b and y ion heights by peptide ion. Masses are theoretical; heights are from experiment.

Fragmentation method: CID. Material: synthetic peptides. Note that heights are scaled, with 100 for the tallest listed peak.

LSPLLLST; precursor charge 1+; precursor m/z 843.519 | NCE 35
298.176 2 b3
411.260 6 b4
433.266 1 y4
524.344 38 b5
637.428 100 b6
643.403 58 y6
724.460 47 b7
730.435 2 y7

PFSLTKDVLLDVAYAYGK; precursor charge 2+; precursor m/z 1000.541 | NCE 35
332.160 8 b3
367.198 22 y3
438.235 25 y4
445.245 7 b4
500.261 3 y9++
501.287 2 b9++
546.292 12 b5
557.829 6 b10++
601.298 30 y5
606.337 3 y11++
615.342 9 b11++
664.877 4 b12++
672.335 38 y6
674.387 24 b6
700.395 7 b13++
727.898 4 y13++
771.404 85 y7
778.422 5 y14++
781.927 7 b14++
789.414 22 b7
817.445 7 b15++
834.964 10 y15++
878.480 48 y16++
886.430 64 y8
888.483 49 b8
898.977 7 b16++
927.488 9 b17++
952.014 14 y17++
1112.599 72 y10
1114.651 56 b10
1211.667 44 y11
1229.678 47 b11
1326.694 100 y12
1328.746 29 b12
1399.783 28 b13
1454.789 39 y13
1555.837 33 y14
1562.846 21 b14
1633.884 24 b15
1668.921 6 y15
1755.953 4 y16
1796.947 10 b16
1853.968 1 b17

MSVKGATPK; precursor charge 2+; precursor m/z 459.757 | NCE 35
147.113 12 y1
208.629 2 y4++
219.080 21 b2
244.166 79 y2
287.655 5 b6++
301.187 17 y6++
318.148 14 b3
338.178 7 b7++
345.213 45 y3
350.721 50 y7++
386.705 38 b8++
394.237 71 y8++
416.250 55 y4
446.243 24 b4
473.272 100 y5
503.265 7 b5
574.302 24 b6
601.367 79 y6
675.349 76 b7
700.435 57 y7
772.402 33 b8
787.467 43 y8

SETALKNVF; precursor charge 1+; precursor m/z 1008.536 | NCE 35
389.167 2 b4
502.251 12 b5
507.293 8 y4
620.377 3 y5
630.346 4 b6
691.414 2 y6
744.389 17 b7
792.461 6 y7
843.457 100 b8

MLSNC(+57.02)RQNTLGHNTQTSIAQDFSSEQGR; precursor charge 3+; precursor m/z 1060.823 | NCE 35
360.199 8 y3
489.242 3 y4
502.724 2 b8++
527.233 1 y9++
562.752 1 y10++
576.274 11 y5
606.237 2 b5
619.294 2 y11++
663.306 16 y6
706.830 18 b12++
713.334 1 y13++
762.339 8 b6
763.851 45 b13++
777.363 1 y14++
810.374 77 y7
814.375 22 b14++
827.887 3 y15++
878.404 41 b15++
884.908 5 y16++
890.397 8 b7
925.401 43 y8
928.928 17 b16++
953.438 23 y17++
972.444 28 b17++
981.949 40 y18++
1004.440 18 b8
1028.986 67 b18++
1038.491 22 y19++
1053.460 8 y9
1064.505 4 b19++
1089.015 9 y20++
1105.488 16 b9
1124.497 100 y10
1128.534 31 b20++
1146.036 8 y21++
1186.047 73 b21++
1210.065 3 y22++
1218.572 50 b10
1237.581 29 y11
1259.582 16 b22++
1275.593 33 b11
1288.116 7 y23++
1303.098 11 b23++
1324.613 32 y12
1346.614 4 b24++
1411.135 14 b25++
1412.652 21 b12
1425.661 38 y13
1468.669 9 y26++
1475.164 5 b26++
1503.675 6 b27++
1525.211 2 y27++
1526.695 5 b13
1553.719 11 y14
1627.743 1 b14
1654.767 18 y15
1768.810 14 y16